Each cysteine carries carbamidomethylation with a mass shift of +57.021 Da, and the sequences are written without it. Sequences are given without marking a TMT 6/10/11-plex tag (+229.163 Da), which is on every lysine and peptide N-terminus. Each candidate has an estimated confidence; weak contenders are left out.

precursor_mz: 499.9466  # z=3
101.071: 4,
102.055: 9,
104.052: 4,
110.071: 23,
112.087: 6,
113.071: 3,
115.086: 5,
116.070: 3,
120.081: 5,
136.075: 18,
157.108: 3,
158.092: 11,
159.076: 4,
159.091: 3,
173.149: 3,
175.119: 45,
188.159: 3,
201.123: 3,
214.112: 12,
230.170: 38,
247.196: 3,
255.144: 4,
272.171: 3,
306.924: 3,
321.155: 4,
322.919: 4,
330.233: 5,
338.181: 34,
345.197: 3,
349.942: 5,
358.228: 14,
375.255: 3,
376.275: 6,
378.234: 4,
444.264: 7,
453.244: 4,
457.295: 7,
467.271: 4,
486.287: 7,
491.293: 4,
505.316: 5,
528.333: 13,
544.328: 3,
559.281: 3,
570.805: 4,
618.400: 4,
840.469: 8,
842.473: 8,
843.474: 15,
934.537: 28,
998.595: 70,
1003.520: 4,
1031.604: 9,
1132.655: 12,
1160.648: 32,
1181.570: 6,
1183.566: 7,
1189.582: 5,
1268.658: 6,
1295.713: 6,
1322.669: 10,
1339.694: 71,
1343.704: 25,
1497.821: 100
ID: QQMGKEYR - 0.99
Error: +0.3 ppm
Source protein: 14-3-3 protein beta/alpha (YWHAB, P31946)
Organism: Homo sapiens
Measured neutral mass: 1496.818 Da
Residues whose order the peaks leave open: M3-K5
Peak labels:
101.071: 4 [imm. Q],
102.055: 9 [imm. E],
104.052: 4 [imm. M],
110.071: 23 [?],
112.087: 6 [imm. R-NH3],
113.071: 3 [?],
115.086: 5 [?],
116.070: 3 [?],
120.081: 5 [?],
136.075: 18 [imm. Y],
157.108: 3 [y(1)-H2O],
158.092: 11 [y(1)-NH3],
159.076: 4 [?],
159.091: 3 [?],
173.149: 3 [?],
175.119: 45 [y(1)],
188.159: 3 [?],
201.123: 3 [?],
214.112: 12 [?],
230.170: 38 [cleaved tag],
247.196: 3 [?],
255.144: 4 [?],
272.171: 3 [?],
306.924: 3 [?],
321.155: 4 [y(2)-NH3],
322.919: 4 [?],
330.233: 5 [a(1)],
338.181: 34 [y(2)],
345.197: 3 [?],
349.942: 5 [?],
358.228: 14 [b(1)],
375.255: 3 [?],
376.275: 6 [?],
378.234: 4 [?],
444.264: 7 [?],
453.244: 4 [?],
457.295: 7 [?],
467.271: 4 [?],
486.287: 7 [b(2)],
491.293: 4 [?],
505.316: 5 [?],
528.333: 13 [?],
544.328: 3 [internal GKE],
559.281: 3 [?],
570.805: 4 [y(7) 2+],
618.400: 4 [?],
840.469: 8 [?],
842.473: 8 [?],
843.474: 15 [?],
934.537: 28 [?],
998.595: 70 [?],
1003.520: 4 [?],
1031.604: 9 [b(5)],
1132.655: 12 [a(6)],
1160.648: 32 [b(6)],
1181.570: 6 [?],
1183.566: 7 [?],
1189.582: 5 [?],
1268.658: 6 [?],
1295.713: 6 [?],
1322.669: 10 [?],
1339.694: 71 [?],
1343.704: 25 [?],
1497.821: 100 [parent]

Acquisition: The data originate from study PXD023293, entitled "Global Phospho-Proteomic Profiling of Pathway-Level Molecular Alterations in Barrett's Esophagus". The sample under study is from Homo sapiens. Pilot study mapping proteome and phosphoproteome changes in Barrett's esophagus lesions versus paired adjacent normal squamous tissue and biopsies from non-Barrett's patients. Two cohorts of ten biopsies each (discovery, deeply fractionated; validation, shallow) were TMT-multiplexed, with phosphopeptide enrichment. The proteins underwent trypsin digestion. The experiment used Q Exactive HF-X as its mass spectrometer. Fragment m/z values are singly charged equivalents where a charge could be assigned, and as recorded otherwise.